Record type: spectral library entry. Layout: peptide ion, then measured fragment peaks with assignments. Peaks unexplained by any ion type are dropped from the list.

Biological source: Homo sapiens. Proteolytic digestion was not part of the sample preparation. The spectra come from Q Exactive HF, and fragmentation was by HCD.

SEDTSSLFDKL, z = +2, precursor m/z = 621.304
189.087[1000] (a2),
217.082[795] (b2),
86.097[537] (imm. L/I),
1025.515[216] (y9),
260.197[200] (y2),
120.081[195] (imm. F),
132.102[151] (y1),
375.224[135] (y3),
910.492[135] (y8),
332.108[133] (b3),
522.293[129] (y4),
102.055[118] (imm. E),
809.441[113] (y7),
244.128[103] (internal DK),
722.414[87] (y6),
433.156[76] (b4),
391.197[64] (internal FDK),
635.378[61] (y5),
201.123[47] (internal SL),
173.129[44] (internal SL-CO),
199.071[43] (b2-H2O),
1007.504[42] (y9-H2O),
245.077[35] (internal ED)
Probability correct: 99%

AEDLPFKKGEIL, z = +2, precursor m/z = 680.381
316.114[1000] (b3),
931.562[324] (y8),
201.087[306] (b2),
102.055[199] (imm. E),
173.092[181] (a2),
466.285[162] (y8++),
401.204[119] (a4),
132.102[115] (y1),
559.345[93] (y5),
522.828[72] (y9++),
245.186[65] (y2),
429.199[49] (b4)
Probability correct: 99%

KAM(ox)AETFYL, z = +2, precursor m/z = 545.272
136.076[1000] (imm. Y),
86.097[653] (imm. L/I),
84.081[522] (imm. K-NH3),
132.102[358] (y1),
120.081[297] (imm. F),
795.372[129] (b7),
295.166[126] (y2),
84.045[99] (imm. E-H2O),
102.056[76] (imm. E),
648.302[56] (b6),
731.373[48] (b7-CH4SO),
630.292[46] (b6-H2O),
201.087[41] (internal AE),
173.092[40] (internal AE-CO),
200.140[39] (b2),
777.359[34] (b7-H2O),
547.255[29] (b5),
101.108[27] (a1),
219.080[23] (internal AM(ox)),
203.103[23] (internal ET-CO),
767.373[21] (a7),
231.098[19] (internal ET),
894.435[19] (b8-CH4SO)
Probability correct: 99%

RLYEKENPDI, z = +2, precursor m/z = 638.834
344.182[1000] (y3),
573.284[700] (b9++),
933.481[613] (b7),
562.297[262] (b4),
916.455[246] (b7-NH3),
819.435[222] (b6),
467.244[197] (b7++),
515.770[180] (b8++),
401.217[156] (b6-H2O++),
564.773[140] (b9-NH3++),
690.394[137] (b5),
905.484[125] (a7),
247.129[124] (y2),
629.827[122] (precursor-H2O++),
630.820[114] (precursor-NH3++ isotope),
102.055[111] (imm. E),
88.040[105] (imm. D),
630.320[97] (precursor-NH3++),
507.257[96] (b8-NH3++),
136.076[87] (imm. Y),
132.102[85] (y1)
Probability correct: 99%

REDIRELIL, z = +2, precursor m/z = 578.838
86.097[1000] (imm. L/I),
132.102[379] (y1),
401.178[379] (b3),
570.326[347] (precursor-NH3++),
756.498[272] (y6),
84.045[144] (imm. E-H2O),
456.749[114] (b7++),
513.292[89] (b8++),
102.056[74] (imm. E),
782.381[72] (b6-NH3),
895.463[70] (b7-NH3),
400.207[61] (b6++),
391.694[50] (b6-NH3++),
112.087[48] (imm. R-NH3),
448.235[40] (b7-NH3++),
245.187[39] (y2),
335.686[32] (b5++),
569.833[30] (precursor-H2O++),
643.416[29] (y5),
88.040[26] (imm. D)
Probability correct: 99%